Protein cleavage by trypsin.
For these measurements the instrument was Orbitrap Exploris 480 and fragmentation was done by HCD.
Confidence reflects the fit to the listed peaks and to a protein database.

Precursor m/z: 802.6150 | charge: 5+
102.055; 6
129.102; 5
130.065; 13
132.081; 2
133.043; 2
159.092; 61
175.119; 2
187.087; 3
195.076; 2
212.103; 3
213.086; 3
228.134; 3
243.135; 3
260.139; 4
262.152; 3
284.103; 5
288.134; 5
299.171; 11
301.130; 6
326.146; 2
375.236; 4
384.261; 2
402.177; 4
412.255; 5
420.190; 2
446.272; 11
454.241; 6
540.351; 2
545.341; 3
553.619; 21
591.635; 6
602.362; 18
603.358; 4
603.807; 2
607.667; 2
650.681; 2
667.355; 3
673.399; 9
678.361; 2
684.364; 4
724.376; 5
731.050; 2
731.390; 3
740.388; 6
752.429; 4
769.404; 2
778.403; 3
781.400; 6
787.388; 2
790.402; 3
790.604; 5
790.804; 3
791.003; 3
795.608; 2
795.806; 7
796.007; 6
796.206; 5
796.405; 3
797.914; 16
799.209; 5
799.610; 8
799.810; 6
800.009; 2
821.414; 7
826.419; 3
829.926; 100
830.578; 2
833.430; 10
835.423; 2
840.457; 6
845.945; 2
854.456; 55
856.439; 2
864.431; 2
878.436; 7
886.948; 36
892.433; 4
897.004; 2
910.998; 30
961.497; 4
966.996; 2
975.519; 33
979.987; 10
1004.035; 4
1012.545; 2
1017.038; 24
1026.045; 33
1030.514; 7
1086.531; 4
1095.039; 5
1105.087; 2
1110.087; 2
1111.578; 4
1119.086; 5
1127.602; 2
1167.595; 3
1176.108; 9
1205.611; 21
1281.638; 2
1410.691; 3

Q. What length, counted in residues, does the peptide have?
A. Its length is 36 residues.

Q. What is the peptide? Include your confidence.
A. LNALKPDNRIESEGGLIETWNPNNKPFQC[+57.0215]AGVALSR, probability 99%

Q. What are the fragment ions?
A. 102.055 = imm E; 133.043 = imm C(cam); 159.092 = imm W; 175.119 = y1; 212.103 = NP internal; 213.086 = PD internal; 228.134 = b2; 243.135 = IE internal; 260.139 = TW-CO internal; 262.152 = y2; 288.134 = TW internal; 299.171 = b3; 301.130 = WN internal; 326.146 = NPN internal; 375.236 = y3; 384.261 = a4; 402.177 = TWN internal; 412.255 = b4; 446.272 = y4; 454.241 = PNNK internal; 540.351 = b5; 545.341 = y5; 553.619 = y15³⁺; 591.635 = y16³⁺; 602.362 = y6; 607.667 = b17³⁺; 650.681 = b18³⁺; 667.355 = y12²⁺; 673.399 = y7; 684.364 = b19³⁺; 724.376 = y13²⁺; 752.429 = b7; 769.404 = b14²⁺; 781.400 = y14²⁺; 797.914 = b15²⁺; 799.209 = p-NH3⁵⁺; 821.414 = y15-NH3²⁺; 829.926 = y15²⁺; 833.430 = y8; 845.945 = b16-NH3²⁺; 854.456 = b16²⁺; 878.436 = y16-NH3²⁺; 886.948 = y16²⁺; 910.998 = b17²⁺; 961.497 = y9; 975.519 = b18²⁺; 979.987 = y17²⁺; 1017.038 = b19-H2O²⁺; 1026.045 = b19²⁺; 1030.514 = y18²⁺; 1095.039 = y19²⁺; 1110.087 = b20-H2O²⁺; 1119.086 = b20²⁺; 1167.595 = b21-NH3²⁺; 1176.108 = b21²⁺; 1205.611 = y11

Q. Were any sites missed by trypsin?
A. n = 1; after R9.